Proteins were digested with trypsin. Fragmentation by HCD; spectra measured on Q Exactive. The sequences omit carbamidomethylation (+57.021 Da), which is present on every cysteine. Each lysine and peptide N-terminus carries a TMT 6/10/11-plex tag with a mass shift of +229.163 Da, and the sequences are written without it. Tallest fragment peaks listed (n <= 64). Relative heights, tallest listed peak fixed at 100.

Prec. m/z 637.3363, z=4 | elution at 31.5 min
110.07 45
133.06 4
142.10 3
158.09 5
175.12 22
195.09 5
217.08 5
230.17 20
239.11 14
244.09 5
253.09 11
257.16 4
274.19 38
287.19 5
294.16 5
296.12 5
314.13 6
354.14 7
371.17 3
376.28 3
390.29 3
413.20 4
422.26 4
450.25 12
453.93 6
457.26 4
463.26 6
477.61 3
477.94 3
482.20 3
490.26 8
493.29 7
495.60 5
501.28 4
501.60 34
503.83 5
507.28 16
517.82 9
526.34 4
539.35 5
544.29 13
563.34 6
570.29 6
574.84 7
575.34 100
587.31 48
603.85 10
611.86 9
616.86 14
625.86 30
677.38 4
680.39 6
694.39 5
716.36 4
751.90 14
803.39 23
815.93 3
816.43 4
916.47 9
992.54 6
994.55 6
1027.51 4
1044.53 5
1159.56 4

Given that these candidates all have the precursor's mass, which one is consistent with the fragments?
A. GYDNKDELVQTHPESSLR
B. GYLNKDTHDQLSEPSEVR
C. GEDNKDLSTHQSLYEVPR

Candidate B: GYLNKDTHDQLSEPSEVR. Series b and y, matched ions: 3 for A, 23 for B and 2 for C.

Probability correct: 0.99
Peak annotations: 175.12 [y1]; 274.19 [y2]; 490.26 [y4]; 587.31 [y5]; 294.16 [y5++]; 716.36 [y6]; 803.39 [y7]; 916.47 [y8]; 1044.53 [y9]; 1159.56 [y10]; 287.19 [b1]; 450.25 [b2]; 563.34 [b3]; 677.38 [b4]; 517.82 [b5++]; 575.34 [b6++]; 625.86 [b7++]; 694.39 [b8++]; 463.26 [b8+++]; 751.90 [b9++]; 501.60 [b9+++]; 815.93 [b10++]; 544.29 [b10+++]; 158.09 [y1-NH3]; 257.16 [y2-NH3]; 570.29 [y5-NH3]; 1027.51 [y9-NH3]; 616.86 [b7-H2O++]; 422.26 [a2]; 217.08 [internal-DT]; 239.11 [internal-TH]; 244.09 [internal-DQ]; 253.09 [internal-HD]; 296.12 [internal-SEP-H2O]; 314.13 [internal-SEP]; 354.14 [internal-DTH]; 413.20 [internal-PSEV]; 482.20 [internal-THDQ]; 110.07 [H immonium]; 230.17 [tag ion]; 816.43 [b10++ M+1]